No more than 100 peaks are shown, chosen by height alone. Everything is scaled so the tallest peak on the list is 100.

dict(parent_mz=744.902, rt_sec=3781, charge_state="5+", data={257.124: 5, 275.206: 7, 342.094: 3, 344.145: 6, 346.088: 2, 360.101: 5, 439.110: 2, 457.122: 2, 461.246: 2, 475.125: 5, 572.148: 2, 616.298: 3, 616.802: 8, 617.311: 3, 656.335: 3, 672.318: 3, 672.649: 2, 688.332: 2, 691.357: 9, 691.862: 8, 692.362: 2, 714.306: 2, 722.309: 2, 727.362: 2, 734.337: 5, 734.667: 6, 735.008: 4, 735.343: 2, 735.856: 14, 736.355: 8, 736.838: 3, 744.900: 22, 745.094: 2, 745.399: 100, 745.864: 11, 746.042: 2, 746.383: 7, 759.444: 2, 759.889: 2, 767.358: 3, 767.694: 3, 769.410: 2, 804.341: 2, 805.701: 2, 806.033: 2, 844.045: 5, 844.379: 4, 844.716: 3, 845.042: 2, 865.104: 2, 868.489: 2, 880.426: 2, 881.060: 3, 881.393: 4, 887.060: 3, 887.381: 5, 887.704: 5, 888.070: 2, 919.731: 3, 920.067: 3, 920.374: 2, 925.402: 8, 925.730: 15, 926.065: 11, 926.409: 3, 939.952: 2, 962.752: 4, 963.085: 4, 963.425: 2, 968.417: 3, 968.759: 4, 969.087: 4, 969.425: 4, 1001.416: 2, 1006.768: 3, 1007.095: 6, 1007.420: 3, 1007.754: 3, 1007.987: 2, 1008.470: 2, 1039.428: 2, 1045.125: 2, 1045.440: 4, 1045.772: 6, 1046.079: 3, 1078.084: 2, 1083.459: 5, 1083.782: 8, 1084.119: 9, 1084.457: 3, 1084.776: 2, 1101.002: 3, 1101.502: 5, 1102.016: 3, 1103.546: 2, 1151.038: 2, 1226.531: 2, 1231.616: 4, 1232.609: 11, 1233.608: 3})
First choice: DLDEDDDEDEDDVGEHEDDHPGMEVVLHEDKK - 0.99
Chemical formula: C150H222N40O69S
Bond coverage: 17 of 31
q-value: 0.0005
Measured neutral mass: 3719.474 Da
Residues the ladder does not order: D1-D3, G14-E15, H16-D19, P21-V25, H28-D30
Ions assigned:
mz,ion
744.900,parent^5
925.730,y24+++ iso1
926.065,y24+++ iso2
691.357,y12++
925.402,y24+++
691.862,y12++ iso1
275.206,y2
734.667,y19+++ iso1
1007.095,y26+++ iso1
344.145,b3
1101.502,y19++ iso1
1083.459,y28+++
844.045,y22+++
734.337,y19+++
968.759,y25+++ iso1
735.008,y19+++ iso2
844.379,y22+++ iso1
969.087,y25+++ iso2
969.425,y25+++ iso3
1101.002,y19++
767.358,y20+++
767.694,y20+++ iso1
887.060,y23+++
672.318,y17+++
844.716,y22+++ iso2
968.417,y25+++
1006.768,y26+++
656.335,y5
346.088,int DDD
806.033,y21+++ iso1
745.094,parent^5 iso1
735.343,y19+++ iso3
461.246,y12+++
759.889,y13++
672.649,y17+++ iso1
805.701,y21+++
868.489,y7
692.362,y12++ iso2
1007.987,y17++
769.410,y6

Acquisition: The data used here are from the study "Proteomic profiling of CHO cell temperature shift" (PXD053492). Sample source (organism): Cricetulus griseus. Sample details: strain: CHO-K1 (monoclonal antibody producing); material: cells; medium: SFM-II; treatment: 37 °C (no shift). Peptides were produced with trypsin as the protease. Run on Orbitrap Eclipse, fragmented with HCD.